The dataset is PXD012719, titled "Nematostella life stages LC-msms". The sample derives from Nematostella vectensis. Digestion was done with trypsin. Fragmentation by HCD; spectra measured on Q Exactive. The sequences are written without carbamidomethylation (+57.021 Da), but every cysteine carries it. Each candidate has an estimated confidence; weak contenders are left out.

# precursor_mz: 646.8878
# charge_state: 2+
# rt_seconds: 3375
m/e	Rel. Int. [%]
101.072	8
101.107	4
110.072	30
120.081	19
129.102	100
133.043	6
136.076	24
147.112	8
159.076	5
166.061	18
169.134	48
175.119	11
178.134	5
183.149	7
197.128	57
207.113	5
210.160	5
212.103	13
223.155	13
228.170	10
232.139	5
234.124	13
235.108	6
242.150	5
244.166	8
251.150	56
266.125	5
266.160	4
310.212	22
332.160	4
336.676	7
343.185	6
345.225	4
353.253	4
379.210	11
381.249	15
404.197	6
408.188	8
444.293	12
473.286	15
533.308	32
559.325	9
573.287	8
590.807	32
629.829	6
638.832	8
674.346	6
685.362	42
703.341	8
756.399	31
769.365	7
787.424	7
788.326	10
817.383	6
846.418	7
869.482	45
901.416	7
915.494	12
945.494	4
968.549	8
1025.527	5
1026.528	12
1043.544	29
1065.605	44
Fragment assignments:
y1: 175.119
y3: 345.225
y4: 473.286
y6: 685.362
y6++: 343.185
y7: 756.399
y8: 869.482
y9: 968.549
y10: 1065.605
y10++: 533.308
b2: 228.170
b2-H2O: 210.160
a1: 101.107
int(PVI): 310.212
int(PVIA): 381.249
imm Q: 101.072
Candidate sequences:
  KVPVIAPDQGLR 99%
Mods: none | Elemental formula: C58H101N17O16 | Calculated mass: 1291.7612 Da | Share of listed intensity explained: 30% | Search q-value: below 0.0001 | Measured neutral mass: 1291.761 Da